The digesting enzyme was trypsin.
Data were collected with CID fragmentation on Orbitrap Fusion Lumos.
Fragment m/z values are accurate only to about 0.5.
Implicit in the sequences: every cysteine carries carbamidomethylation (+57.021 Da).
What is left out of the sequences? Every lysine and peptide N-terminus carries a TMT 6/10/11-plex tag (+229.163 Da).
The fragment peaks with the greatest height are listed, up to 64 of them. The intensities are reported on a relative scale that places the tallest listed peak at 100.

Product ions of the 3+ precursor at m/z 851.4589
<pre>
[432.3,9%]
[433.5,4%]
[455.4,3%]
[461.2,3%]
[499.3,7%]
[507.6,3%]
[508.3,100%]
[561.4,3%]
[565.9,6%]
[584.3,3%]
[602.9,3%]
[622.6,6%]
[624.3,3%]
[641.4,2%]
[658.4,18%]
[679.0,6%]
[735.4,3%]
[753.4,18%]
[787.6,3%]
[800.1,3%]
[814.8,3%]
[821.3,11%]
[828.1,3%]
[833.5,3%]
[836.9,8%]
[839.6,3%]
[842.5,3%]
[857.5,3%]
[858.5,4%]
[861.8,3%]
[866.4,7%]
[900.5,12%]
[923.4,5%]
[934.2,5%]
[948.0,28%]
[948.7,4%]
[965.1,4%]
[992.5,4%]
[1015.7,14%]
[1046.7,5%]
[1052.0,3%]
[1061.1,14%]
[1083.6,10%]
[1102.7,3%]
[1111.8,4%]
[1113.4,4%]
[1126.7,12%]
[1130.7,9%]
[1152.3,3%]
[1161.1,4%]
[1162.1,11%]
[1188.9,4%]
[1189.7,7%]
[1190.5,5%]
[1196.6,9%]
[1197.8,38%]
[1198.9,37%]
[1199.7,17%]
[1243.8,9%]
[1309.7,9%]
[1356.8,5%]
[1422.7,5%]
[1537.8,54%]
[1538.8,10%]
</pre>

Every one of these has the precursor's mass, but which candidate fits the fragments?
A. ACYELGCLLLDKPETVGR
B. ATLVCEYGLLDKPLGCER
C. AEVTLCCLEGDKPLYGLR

A - ACYELGCLLLDKPETVGR. Totals of matched b and y ions: 31 for A, 3 for B and 5 for C.

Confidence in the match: very high, 99%
Fragment annotation: 432.3 y4 | 461.2 b2 | 508.3 y7 2+ | 561.4 y5 | 565.9 y8 2+ | 622.6 y9 2+ | 624.3 b3 | 641.4 y6-NH3 | 658.4 y6 | 679.0 y10 2+ | 753.4 b4 | 866.4 b5 | 900.5 y14 2+ | 923.4 b6 | 948.0 b12 2+ | 965.1 y15 2+ | 1015.7 y7 | 1046.7 y16 2+ | 1061.1 b14 2+ | 1083.6 b7 | 1111.8 b15 2+ | 1126.7 y17 2+ | 1130.7 y8 | 1161.1 b16 2+ | 1189.7 b17 2+ | 1196.6 b8 | 1243.8 y9 | 1309.7 b9 | 1356.8 y10 | 1422.7 b10 | 1537.8 b11 | 1538.8 b11 isotope